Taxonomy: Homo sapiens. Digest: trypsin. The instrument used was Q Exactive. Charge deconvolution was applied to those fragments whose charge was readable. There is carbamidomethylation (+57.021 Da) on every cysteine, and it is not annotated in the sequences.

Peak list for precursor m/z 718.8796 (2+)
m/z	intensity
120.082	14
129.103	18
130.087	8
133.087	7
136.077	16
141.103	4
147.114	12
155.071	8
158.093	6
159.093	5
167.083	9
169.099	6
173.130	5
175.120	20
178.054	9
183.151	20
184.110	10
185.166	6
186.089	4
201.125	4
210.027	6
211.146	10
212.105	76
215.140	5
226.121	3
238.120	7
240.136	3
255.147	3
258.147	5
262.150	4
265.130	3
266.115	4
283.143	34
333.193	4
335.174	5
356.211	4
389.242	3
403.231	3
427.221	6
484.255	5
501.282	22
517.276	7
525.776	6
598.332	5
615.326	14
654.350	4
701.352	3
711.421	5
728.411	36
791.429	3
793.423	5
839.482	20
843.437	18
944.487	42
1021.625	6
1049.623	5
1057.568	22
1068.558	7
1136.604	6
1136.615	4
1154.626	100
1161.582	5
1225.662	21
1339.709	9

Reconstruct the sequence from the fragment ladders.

Taking the precursor at m/z 718.8796 with its charge of 2+, we get a neutral mass of 1435.745 Da.

y ladder (C-terminus first), start = water + proton (19.018):
y1 175.120: +156.102 = R
y2 262.150: +87.030 = S
y3 333.193: +71.043 = A
y5 501.282: +168.089 = a gap that may be A + P (this step gives no order)
y6 615.326: +114.044 = N
y7 728.411: +113.085 = L/I
y8 843.437: +115.026 = D
y9 944.487: +101.050 = T
y10 1057.568: +113.081 = L/I
y11 1154.626: +97.058 = P
y12 1225.662: +71.036 = A
y13 1339.709: +114.047 = N
End of the y ladder to MH+: 97.04 = P

The b series is read from the N-terminus and starts from a proton (1.007):
b2 212.105: +211.098 = a gap that may be N + P (this step gives no order)
b3 283.143: +71.038 = A

From these steps alone: PNAPLTDLN<168.089>ASR. L = Leu or Ile.

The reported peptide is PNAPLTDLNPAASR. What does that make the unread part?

PA weighs 168.090, for the gap of 168.089.
The whole peptide comes to 1435.742 Da, against 1435.745 measured.

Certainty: very high
Assigned peaks: 175.120 = y1; 262.150 = y2; 333.193 = y3; 501.282 = y5; 615.326 = y6; 728.411 = y7; 843.437 = y8; 944.487 = y9; 1057.568 = y10; 1154.626 = y11; 1225.662 = y12; 1339.709 = y13; 212.105 = b2; 283.143 = b3; 158.093 = y1-NH3; 484.255 = y5-NH3; 1136.615 = y11-H2O; 265.130 = b3-H2O; 266.115 = b3-NH3; 184.110 = a2; 255.147 = a3; 141.103 = internal AP-CO; 169.099 = internal AP; 183.151 = internal PL-CO; 186.089 = internal NA; 211.146 = internal PL; 215.140 = internal LT; 240.136 = internal PAA; 427.221 = internal PLTD; 654.350 = internal PLTDLN